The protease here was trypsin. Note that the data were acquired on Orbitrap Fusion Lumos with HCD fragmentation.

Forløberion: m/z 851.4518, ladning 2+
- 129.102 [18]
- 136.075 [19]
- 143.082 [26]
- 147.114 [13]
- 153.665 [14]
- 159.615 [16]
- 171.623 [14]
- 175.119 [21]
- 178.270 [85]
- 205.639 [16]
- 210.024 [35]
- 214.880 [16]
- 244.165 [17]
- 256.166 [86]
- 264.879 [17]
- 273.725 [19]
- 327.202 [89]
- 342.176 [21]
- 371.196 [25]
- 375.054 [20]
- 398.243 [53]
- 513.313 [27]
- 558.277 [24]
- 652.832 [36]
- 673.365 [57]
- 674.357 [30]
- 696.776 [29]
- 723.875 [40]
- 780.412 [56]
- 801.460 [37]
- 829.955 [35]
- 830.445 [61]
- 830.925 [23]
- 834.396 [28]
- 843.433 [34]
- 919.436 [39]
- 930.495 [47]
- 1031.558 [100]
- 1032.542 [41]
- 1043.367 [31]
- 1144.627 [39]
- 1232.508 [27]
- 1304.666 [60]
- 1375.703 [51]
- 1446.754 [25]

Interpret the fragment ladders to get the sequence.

With a charge of 2+, the precursor at m/z 851.4518 amounts to 1700.889 Da as a neutral molecule.

The y series is read from the C-terminus and starts from water plus a proton (19.018):
y1 175.119: +156.101 = R
y ion 673.365: +498.246 = a gap, left open
y ion 801.460: +128.095 = K
y ion 930.495: +129.035 = E
y ion 1031.558: +101.063 = T
y ion 1144.627: +113.069 = L/I
y ion 1304.666: +160.039 = C(+57.02)
y ion 1375.703: +71.037 = A
y ion 1446.754: +71.051 = A
Mass difference, last y ion to MH+: 255.14 = a gap, left open

b ladder from the N-terminus, baseline proton = 1.007:
b ion 143.082: +142.075 = possibly A + A
b ion 256.166: +113.084 = L/I
b ion 327.202: +71.036 = A
b ion 398.243: +71.041 = A
b ion 558.277: +160.034 = C(+57.02)

That gives [gap 142.075]LAAC(+57.02)LTEK[gap 498.246]R; these steps do not settle the rest. L = Leu or Ile.

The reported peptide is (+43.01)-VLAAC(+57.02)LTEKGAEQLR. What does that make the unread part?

Gap 142.075 -> (+43.01)-V (142.074)
Gap 498.246 -> GAEQL (498.244)
The whole peptide comes to 1700.888 Da, against 1700.889 measured.

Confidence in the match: probable, 90%
Peak labels: y9 = 1031.558, b3 = 327.202, b2 = 256.166, y11 = 1304.666, y6 = 673.365, y14++ = 780.412, b4 = 398.243, y12 = 1375.703, y8 = 930.495, y13++ = 723.875, y10 = 1144.627, y7 = 801.460, y11++ = 652.832, b1 = 143.082, y13 = 1446.754, internal EQL = 371.196, b5 = 558.277, y1 = 175.119